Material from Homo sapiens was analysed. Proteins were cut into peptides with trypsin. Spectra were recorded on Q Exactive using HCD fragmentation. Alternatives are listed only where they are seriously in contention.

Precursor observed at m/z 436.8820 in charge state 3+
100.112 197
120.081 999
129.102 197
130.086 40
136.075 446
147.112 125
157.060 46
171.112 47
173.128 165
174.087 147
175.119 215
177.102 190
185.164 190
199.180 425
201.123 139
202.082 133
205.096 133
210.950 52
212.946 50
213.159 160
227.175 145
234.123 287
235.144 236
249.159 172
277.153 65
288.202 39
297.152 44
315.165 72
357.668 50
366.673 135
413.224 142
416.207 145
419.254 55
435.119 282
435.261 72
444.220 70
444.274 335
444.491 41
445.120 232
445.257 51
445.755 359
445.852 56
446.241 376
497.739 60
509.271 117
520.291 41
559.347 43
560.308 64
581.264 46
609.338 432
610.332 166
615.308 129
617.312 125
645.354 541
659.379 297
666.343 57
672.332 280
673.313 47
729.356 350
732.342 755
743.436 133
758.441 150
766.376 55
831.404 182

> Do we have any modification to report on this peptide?
Yes, it bears deamidation on N6.

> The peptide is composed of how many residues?
Length: 11 residues.

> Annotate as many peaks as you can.
imm. F = 120.081 | imm. Y = 136.075 | a2+ = 174.087 | y1+ = 175.119 | b2+ = 202.082 | b3-H2O+ = 297.152 | b3+ = 315.165 | y6-H2O++ = 357.668 | y6++ = 366.673 | y3+ = 413.224 | y7++ = 416.207 | y8++ = 497.739 | y5+ = 617.312 | y6+ = 732.342 | y7+ = 831.404

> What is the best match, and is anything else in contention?
NSLYVN[Deamidated]GFTHR
Estimated probability: 0.99

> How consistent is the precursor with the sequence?
The error is -1.3 ppm relative to the theoretical m/z of 436.8826.

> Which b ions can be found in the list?
b2 and b3.

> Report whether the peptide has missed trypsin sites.
No missed cleavages.

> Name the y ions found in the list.
y1, y3, y5, y6, y7 and y8.